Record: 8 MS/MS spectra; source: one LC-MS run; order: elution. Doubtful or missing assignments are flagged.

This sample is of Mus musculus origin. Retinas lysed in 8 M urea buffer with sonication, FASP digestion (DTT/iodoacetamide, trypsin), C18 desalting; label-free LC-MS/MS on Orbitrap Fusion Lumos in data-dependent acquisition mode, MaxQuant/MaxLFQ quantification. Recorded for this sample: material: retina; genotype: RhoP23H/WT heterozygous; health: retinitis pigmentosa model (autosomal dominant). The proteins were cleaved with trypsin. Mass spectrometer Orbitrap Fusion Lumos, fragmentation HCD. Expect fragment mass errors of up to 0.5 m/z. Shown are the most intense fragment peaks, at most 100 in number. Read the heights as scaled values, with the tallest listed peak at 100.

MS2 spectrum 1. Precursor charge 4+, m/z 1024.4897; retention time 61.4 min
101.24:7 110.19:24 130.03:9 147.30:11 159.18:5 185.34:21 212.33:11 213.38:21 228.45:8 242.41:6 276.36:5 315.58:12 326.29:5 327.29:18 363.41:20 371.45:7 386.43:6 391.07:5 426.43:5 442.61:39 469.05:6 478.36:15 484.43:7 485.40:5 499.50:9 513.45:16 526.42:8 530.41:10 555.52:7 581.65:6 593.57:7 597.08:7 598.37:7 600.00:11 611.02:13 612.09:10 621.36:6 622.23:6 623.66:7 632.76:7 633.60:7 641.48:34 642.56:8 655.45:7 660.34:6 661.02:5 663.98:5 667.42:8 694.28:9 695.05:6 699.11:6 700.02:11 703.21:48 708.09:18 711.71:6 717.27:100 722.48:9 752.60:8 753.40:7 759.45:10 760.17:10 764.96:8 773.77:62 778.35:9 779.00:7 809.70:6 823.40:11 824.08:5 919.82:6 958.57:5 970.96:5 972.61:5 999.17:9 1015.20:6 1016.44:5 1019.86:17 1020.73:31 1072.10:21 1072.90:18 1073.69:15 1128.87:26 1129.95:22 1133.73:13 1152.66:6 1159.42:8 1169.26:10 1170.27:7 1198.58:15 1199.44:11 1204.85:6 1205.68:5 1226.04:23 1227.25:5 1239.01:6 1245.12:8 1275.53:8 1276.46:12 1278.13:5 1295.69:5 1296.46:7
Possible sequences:
1. LVLGTHTSDEQNHLVIASVQLPNDDAQFDASHYDSEK with an M+1 precursor: 55%
2. LVLGTHTSDEQN(+0.98)HLVIASVQLPNDDAQFDASHYDSEK: 10%
3. LVLGTHTSDEQ(+0.98)NHLVIASVQLPNDDAQFDASHYDSEK: 10%
4. LVLGTHTSDEQNHLVIASVQ(+0.98)LPNDDAQFDASHYDSEK: 5%
5. something else: 20%
Explained peaks under the best match: Imm-H at 110.19; y_1 at 147.30; a_2 at 185.34; b_2 at 213.38; y_2 at 276.36; b_3 at 326.29; y_3 at 363.41; y_4 at 478.36; b_5 at 484.43; y_10++ at 600.00; y_5 at 641.48; y_5 M+1 at 642.56; y_18+++ at 694.28; b_13++ at 717.27; b_7 at 722.48; b_14++ at 773.77; y_6 at 778.35; b_8 at 809.70; b_15++ or b_23+++ at 823.40; b_19-H2O++ at 999.17; precursor-H2O++++ at 1019.86; b_20++ at 1072.10; b_21++ at 1128.87; y_20++ at 1133.73; y_21++ at 1169.26; y_10 at 1198.58; y_10 M+1 at 1199.44; y_22++ or b_23-NH3++ at 1226.04; y_23++ at 1275.53; b_12 at 1295.69

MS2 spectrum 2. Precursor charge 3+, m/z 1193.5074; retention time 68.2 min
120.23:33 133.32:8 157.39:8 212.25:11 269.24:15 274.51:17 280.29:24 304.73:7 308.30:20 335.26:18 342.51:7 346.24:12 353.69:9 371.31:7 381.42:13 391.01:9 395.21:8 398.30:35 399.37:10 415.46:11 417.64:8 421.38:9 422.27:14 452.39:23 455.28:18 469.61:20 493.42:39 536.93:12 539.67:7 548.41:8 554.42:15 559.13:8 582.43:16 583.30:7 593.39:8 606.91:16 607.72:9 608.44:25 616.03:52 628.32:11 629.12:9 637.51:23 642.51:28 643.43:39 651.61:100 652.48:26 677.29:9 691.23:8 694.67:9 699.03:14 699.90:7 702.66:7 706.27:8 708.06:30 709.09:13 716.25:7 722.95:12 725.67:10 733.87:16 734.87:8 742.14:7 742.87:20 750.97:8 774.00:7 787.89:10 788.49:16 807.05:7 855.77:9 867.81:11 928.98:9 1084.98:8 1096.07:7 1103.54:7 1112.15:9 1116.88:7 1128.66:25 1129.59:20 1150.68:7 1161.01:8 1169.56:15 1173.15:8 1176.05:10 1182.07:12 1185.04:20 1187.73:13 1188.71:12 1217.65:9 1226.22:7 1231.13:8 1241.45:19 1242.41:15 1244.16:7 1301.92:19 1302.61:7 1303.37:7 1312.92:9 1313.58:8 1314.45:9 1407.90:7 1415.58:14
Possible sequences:
1. QTFTGHESDIN(+0.98)AIC(+57.02)FFPNGEAIC(+57.02)TGSDDASC(+57.02)R: 30%
2. QTFTGHESDINAIC(+57.02)FFPNGEAIC(+57.02)TGSDDASC(+57.02)R with an M+1 precursor: 25%
3. Q(+0.98)TFTGHESDINAIC(+57.02)FFPNGEAIC(+57.02)TGSDDASC(+57.02)R: 20%
4. QTFTGHESDINAIC(+57.02)FFPN(+0.98)GEAIC(+57.02)TGSDDASC(+57.02)R: 15%
From protein: Guanine nucleotide-binding protein G(I)/G(S)/G(T) subunit beta-3 (Gnb3, Q61011)
Explained peaks under the best match: Imm-F at 120.23; y_5++ at 304.73; y_2 at 335.26; y_3 at 422.27; y_4 at 493.42; b_10++ at 559.13; y_5 at 608.44; b_14++ at 788.49; y_15++ at 807.05; y_16++ at 855.77; y_17++ at 928.98; b_10 at 1116.88; y_10 at 1128.66; y_10 M+1 at 1129.59; b_21++ at 1169.56; precursor-H2O+++ at 1187.73; b_22++ at 1226.22; y_11 at 1241.45; y_11 M+1 at 1242.41; b_12 at 1302.61

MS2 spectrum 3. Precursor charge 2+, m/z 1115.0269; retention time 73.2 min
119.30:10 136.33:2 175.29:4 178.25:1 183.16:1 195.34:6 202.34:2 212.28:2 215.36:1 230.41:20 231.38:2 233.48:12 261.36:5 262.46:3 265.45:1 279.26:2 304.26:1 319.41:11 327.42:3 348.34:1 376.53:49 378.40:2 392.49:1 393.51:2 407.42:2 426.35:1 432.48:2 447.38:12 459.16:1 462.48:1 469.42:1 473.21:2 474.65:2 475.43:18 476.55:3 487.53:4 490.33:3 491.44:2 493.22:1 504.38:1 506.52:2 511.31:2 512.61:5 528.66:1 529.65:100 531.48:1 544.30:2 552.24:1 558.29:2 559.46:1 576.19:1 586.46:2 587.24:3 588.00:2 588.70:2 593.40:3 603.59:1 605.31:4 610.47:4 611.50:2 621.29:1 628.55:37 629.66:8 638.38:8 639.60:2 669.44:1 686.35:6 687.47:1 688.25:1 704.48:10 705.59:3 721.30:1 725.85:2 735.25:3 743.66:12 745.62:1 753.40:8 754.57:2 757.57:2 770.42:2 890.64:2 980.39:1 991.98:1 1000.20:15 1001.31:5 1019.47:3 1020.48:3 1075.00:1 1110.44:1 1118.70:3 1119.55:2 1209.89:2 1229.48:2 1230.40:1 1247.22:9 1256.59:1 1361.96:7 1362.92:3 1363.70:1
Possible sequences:
1. TQPYDVYDQVEFDVPIGSR with an M+1 precursor: 90%
From protein: NADH dehydrogenase [ubiquinone] iron-sulfur protein 2, mitochondrial (Ndufs2, Q91WD5)
Residues the ladder does not order: T1-Q2, D8-Q9, E11-F12, P15-I16, G17-S18
Explained peaks: y_1 at 175.29; a_2 at 202.34; b_2 at 230.41; y_3 at 319.41; b_3 at 327.42; b_4 at 490.33; y_5-NH3 at 512.61; y_5 at 529.65; b_5 at 605.31; y_6-H2O at 610.47; y_6 at 628.55; y_6 M+1 at 629.66; b_6-H2O at 686.35; b_6 at 704.48; b_6 M+1 at 705.59; y_7 at 743.66; y_17++ at 1000.20; y_10 at 1118.70; y_10 M+1 at 1119.55; b_10 at 1209.89; y_12 at 1361.96; y_12 M+1 at 1362.92

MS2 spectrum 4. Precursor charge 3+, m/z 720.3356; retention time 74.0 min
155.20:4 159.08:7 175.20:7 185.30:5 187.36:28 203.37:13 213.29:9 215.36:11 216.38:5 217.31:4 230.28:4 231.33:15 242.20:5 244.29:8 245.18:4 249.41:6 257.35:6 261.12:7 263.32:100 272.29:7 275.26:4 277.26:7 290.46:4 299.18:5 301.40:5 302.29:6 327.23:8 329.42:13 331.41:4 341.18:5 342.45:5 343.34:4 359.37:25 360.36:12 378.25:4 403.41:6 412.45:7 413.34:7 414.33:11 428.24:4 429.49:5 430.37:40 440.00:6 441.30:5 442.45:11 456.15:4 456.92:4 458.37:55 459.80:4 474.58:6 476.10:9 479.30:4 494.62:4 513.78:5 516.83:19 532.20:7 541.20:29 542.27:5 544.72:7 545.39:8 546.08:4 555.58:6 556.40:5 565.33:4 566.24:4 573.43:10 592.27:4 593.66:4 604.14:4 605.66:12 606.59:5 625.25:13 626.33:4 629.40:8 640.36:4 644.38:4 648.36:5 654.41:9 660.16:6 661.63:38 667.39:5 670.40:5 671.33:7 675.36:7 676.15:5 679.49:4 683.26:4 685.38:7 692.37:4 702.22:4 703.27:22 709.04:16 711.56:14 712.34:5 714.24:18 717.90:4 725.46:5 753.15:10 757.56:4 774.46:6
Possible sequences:
1. DVGGIVLAN(+0.98)AC(+57.02)GPC(+57.02)IGQWDR: 80%
2. something else: 20%
Explained peaks: a_2 at 187.36; b_2 at 215.36; b_4 at 329.42; b_5 at 442.45; y_3-H2O at 458.37; y_10++ at 625.25; b_7 at 654.41; y_5 at 661.63; y_12-H2O++ at 709.04

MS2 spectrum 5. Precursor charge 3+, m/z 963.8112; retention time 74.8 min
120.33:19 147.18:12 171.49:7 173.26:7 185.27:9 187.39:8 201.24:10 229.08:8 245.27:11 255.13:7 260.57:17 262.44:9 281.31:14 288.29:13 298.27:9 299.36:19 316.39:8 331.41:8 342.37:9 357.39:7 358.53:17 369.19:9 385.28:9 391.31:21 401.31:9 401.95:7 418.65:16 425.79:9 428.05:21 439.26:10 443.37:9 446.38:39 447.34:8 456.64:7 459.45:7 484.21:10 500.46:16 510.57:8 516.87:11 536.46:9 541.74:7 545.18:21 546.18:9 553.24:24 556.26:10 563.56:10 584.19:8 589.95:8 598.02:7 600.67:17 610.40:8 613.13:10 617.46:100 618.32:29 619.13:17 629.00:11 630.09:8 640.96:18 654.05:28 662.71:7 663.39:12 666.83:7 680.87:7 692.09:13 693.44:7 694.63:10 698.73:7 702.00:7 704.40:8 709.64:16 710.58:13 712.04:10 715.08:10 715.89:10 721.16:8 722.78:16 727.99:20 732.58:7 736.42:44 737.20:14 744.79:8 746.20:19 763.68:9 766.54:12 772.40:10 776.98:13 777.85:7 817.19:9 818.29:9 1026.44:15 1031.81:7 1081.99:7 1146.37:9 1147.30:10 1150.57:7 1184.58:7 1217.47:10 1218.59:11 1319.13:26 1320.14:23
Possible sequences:
1. GETHQGVGLFPSNFVTADLTAEPEMIK with an M+1 precursor: 90%
From protein: Signal transducing adapter molecule 1 (Stam, P70297)
Residues the ladder does not order: G1-T3, H4-Q5, V7-G8, L9-F10, P11-F14, V15-D18, L19-E22, P23-E24, M25-I26
Explained peaks: Imm-F at 120.33; y_1 at 147.18; b_3 at 288.29; y_3 at 391.31; b_5 at 553.24; b_6 at 610.40; y_5 at 617.46; y_5 M+1 at 618.32; y_13++ at 709.64; b_14++ at 736.42; b_8 at 766.54; b_10 at 1026.44; y_9 at 1031.81

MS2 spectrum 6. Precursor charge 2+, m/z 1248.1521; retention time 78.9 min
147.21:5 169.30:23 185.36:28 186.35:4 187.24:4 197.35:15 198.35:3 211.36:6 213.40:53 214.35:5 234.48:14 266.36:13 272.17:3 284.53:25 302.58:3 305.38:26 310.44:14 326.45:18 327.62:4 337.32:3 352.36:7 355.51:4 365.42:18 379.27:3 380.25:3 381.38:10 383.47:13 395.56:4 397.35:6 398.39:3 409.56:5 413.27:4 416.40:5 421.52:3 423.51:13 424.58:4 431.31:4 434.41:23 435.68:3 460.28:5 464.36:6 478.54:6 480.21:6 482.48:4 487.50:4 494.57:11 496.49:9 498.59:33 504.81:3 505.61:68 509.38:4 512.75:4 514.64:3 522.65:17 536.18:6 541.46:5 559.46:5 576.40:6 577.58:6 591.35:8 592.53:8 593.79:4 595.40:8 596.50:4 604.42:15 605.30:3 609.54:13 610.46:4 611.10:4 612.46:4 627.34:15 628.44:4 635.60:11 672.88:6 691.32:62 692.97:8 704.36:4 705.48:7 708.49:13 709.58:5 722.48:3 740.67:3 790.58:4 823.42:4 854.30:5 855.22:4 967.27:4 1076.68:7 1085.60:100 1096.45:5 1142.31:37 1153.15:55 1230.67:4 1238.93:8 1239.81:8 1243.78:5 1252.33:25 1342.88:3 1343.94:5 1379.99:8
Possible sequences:
1. VILPVSVDEYQVGQ(+0.98)LYSVAEASK: 98%
Precursor error: +2.1 ppm
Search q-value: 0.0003
From protein: Phosphatidylinositol transfer protein alpha isoform (Pitpna, P53810)
Residues the ladder does not order: V1-I2, D8-Q11, G13-S17
Explained peaks: y_1 at 147.21; a_2 at 185.36; b_2 at 213.40; y_2 at 234.48; y_3 at 305.38; b_3 at 326.45; a_4 at 395.56; y_4-H2O at 416.40; b_4 at 423.51; b_4 M+1 at 424.58; y_4 at 434.41; y_5-H2O at 487.50; a_5 at 494.57; y_5 at 505.61; b_5 at 522.65; y_6 at 604.42; y_6 M+1 at 605.30; b_6 at 609.54; b_6 M+1 at 610.46; y_13++ or y_7 at 691.32; b_7 at 708.49; b_7 M+1 at 709.58; y_20++ at 1085.60; y_21++ at 1142.31; b_11 at 1243.78; b_12 at 1342.88

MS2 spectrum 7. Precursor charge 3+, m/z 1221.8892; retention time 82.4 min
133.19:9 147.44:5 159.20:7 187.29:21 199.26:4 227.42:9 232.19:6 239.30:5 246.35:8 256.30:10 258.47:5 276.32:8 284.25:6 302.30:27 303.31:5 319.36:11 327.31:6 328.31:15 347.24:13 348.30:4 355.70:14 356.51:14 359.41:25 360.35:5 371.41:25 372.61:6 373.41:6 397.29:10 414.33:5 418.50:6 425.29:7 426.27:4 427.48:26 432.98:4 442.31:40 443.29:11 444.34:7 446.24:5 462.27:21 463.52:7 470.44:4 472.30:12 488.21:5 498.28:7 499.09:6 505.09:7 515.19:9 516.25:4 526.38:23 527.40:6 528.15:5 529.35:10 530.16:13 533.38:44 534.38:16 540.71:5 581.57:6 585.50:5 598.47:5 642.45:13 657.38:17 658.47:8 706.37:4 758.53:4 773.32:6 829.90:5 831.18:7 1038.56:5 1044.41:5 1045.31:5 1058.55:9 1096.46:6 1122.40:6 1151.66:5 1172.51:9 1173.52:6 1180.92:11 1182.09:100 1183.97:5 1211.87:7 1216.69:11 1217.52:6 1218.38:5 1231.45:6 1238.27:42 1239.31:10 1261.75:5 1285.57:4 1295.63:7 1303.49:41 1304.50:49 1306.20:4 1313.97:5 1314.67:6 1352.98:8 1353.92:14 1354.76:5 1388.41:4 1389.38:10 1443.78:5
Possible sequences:
1. DADC(+57.02)APEEAVMIGDDC(+57.02)RDDVDGAQNIGMLGILVK with an M+1 precursor: 65%
2. DADC(+57.02)APEEAVMIGDDC(+57.02)RDDVDGAQN(+0.98)IGMLGILVK: 15%
3. DADC(+57.02)APEEAVMIGDDC(+57.02)RDDVDGAQ(+0.98)NIGMLGILVK: 10%
4. something else: 10%
From protein: Haloacid dehalogenase-like hydrolase domain-containing protein 2 (Hdhd2, Q3UGR5)
Explained peaks under the best match: y_1 at 147.44; a_2 at 159.20; b_2 at 187.29; y_2 at 246.35; b_3-H2O at 284.25; b_3 at 302.30; y_3 at 359.41; y_3 M+1 at 360.35; b_4 at 462.27; y_4 or y_9++ at 472.30; b_5-H2O at 515.19; y_5 at 529.35; b_5 at 533.38; b_5 M+1 at 534.38; y_6 at 642.45; b_10 at 1058.55; y_24++ or b_24++ at 1303.49; y_13 at 1313.97; y_25++ at 1352.98; y_26++ at 1388.41

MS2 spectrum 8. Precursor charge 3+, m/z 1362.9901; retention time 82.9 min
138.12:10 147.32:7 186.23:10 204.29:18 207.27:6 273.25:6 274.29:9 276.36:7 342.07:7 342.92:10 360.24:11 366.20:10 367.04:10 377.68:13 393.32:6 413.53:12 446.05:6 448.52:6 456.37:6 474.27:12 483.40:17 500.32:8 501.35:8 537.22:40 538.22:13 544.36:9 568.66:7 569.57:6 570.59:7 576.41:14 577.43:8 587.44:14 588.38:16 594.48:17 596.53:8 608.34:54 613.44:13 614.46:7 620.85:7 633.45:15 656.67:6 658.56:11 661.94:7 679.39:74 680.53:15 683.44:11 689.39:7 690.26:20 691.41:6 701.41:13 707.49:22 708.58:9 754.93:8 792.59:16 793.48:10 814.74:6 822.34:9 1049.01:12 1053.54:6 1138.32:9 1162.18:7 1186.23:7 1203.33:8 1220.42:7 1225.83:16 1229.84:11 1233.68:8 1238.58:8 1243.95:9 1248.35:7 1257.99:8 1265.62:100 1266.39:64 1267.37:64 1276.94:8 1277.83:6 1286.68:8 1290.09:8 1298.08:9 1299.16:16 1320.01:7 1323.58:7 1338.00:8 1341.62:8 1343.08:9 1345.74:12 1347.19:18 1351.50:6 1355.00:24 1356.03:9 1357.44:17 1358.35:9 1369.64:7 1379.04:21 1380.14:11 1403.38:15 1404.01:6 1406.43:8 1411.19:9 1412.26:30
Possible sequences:
1. AYSGSQIDILIDQGKDDEFLSNGQLLPDNFIAAC(+57.02)TEK with an M+1 precursor: 45%
2. AYSGSQIDILIDQGKDDEFLSN(+0.98)GQLLPDNFIAAC(+57.02)TEK: 25%
3. AYSGSQIDILIDQ(+0.98)GKDDEFLSNGQLLPDNFIAAC(+57.02)TEK: 10%
4. something else: 20%
Explained peaks under the best match: y_1 at 147.32; a_2 at 207.27; y_2 at 276.36; y_3-NH3 at 360.24; y_4 at 537.22; y_4 M+1 at 538.22; b_6-H2O at 576.41; b_6 at 594.48; y_5 at 608.34; y_11++ at 633.45; y_6 at 679.39; y_6 M+1 at 680.53; b_7-H2O at 689.39; b_7 at 707.49; b_7 M+1 at 708.58; y_7 at 792.59; y_7 M+1 at 793.48; b_8 at 822.34; y_9 at 1053.54; y_11 at 1265.62; b_12 at 1276.94; b_12 M+1 at 1277.83; b_24++ at 1298.08; y_24++ at 1341.62; b_25-H2O++ at 1345.74; b_25++ at 1355.00; b_26++ at 1411.19